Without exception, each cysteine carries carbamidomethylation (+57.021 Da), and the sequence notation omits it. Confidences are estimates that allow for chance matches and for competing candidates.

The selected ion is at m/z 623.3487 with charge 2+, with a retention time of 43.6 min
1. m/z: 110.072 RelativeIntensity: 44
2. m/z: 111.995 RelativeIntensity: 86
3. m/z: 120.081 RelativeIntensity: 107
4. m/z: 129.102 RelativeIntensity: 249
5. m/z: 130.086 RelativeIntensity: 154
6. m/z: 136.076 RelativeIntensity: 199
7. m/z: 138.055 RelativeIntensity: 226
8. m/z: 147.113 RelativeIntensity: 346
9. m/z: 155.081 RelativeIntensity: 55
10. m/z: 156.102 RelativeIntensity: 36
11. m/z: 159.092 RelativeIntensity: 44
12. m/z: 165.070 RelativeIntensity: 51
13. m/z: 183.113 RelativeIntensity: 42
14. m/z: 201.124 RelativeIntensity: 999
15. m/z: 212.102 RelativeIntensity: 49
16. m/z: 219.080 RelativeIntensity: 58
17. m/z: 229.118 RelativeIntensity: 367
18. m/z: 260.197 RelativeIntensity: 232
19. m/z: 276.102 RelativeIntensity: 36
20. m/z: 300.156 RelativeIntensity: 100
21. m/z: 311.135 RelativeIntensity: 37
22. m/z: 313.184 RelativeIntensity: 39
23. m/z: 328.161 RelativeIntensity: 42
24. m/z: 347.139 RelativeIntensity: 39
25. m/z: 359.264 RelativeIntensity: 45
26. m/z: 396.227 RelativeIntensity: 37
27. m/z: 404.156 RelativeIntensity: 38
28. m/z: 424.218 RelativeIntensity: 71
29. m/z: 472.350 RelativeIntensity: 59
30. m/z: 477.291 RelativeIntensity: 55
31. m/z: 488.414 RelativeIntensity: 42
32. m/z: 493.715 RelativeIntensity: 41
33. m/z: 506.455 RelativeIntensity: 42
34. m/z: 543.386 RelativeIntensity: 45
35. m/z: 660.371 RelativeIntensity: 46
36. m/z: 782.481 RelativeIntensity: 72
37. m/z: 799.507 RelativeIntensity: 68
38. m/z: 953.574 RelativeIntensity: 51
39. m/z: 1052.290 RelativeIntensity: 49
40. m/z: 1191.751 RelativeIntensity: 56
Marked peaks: 147.113 y_1 +K; 260.197 y_2 +L; 359.264 y_3 +V; 472.350 y_4 +L; 543.386 y_5 +A; 799.507 y_7 +QQ; 229.118 b_2 +DL; 300.156 b_3 +A; 129.102 y_1-H2O; 130.086 y_1-NH3; 782.481 y_7-NH3; 953.574 y_9-CH4SO; 201.124 a_2; 219.080 int. AM[+15.9949]; 276.102 int. M[+15.9949]Q; 313.184 int. QAL; 328.161 int. QQA; 347.139 int. AM[+15.9949]Q
Best hit: DLAM[+15.9949]QQALVLK
Estimated probability: 99%
Modified residues: oxidation on M4 | Chemical formula: C54H96N14O17S | Theoretical neutral mass: 1244.6799 Da | Backbone bonds with an ion: 8 of 10 | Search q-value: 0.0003 | Precursor neutral mass: 1244.683 Da | Order not shown by the fragments: D1-L2

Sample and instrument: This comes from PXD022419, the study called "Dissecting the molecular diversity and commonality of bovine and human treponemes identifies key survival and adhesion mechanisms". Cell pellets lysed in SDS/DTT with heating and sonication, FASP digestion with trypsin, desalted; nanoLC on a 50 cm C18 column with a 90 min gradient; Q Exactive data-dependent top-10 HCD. Digestion: trypsin. The peptides were measured on Q Exactive.